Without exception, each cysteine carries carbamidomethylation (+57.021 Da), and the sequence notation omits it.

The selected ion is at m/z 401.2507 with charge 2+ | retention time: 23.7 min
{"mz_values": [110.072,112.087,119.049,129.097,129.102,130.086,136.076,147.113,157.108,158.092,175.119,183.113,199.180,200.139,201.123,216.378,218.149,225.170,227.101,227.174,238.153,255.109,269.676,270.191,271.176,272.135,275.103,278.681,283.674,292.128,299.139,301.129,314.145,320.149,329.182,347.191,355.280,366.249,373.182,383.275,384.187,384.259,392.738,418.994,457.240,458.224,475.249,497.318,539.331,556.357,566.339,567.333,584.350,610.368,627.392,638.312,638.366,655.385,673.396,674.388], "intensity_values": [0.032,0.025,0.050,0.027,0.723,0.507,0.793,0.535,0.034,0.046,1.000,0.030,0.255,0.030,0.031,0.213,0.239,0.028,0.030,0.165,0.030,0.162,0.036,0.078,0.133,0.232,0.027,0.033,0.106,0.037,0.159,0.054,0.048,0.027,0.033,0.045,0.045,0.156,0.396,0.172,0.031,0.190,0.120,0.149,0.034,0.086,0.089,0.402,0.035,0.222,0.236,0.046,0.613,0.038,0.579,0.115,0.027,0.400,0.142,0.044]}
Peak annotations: 129.102 -> y1-18, 584.350 -> b5, 627.392 -> a6, 147.113 -> y1, 130.086 -> y1-17, 497.318 -> b4, 655.385 -> b6, 199.180 -> internal LL-28, 218.149 -> y2, 566.339 -> b5-18, 556.357 -> a5, 383.275 -> b3, 227.174 -> internal LL, 366.249 -> b3-17, 392.738 -> p-17^2+, 283.674 -> b5-18^2+, 270.191 -> b2, 355.280 -> a3, 201.123 -> y2-17, 200.139 -> y2-18, 638.366 -> b6-17, 112.087 -> Imm-R-17
Peptide: RLLNSAK
Estimated probability: 95%
Elemental formula: C34H64N12O10
Calculated mass: 800.4868 Da
Share of listed intensity explained: 54%
Bonds covered: 5 of 6
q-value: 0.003
Order not fixed by the main ion series: R1-L2

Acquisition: The sample was sourced from Nautilia sp. PV-1. Conditions of this sample: strain: PV-1; material: cells; genome: NZ_CP026530. The peptides come from proteins digested with trypsin. Spectra from Q Exactive HF.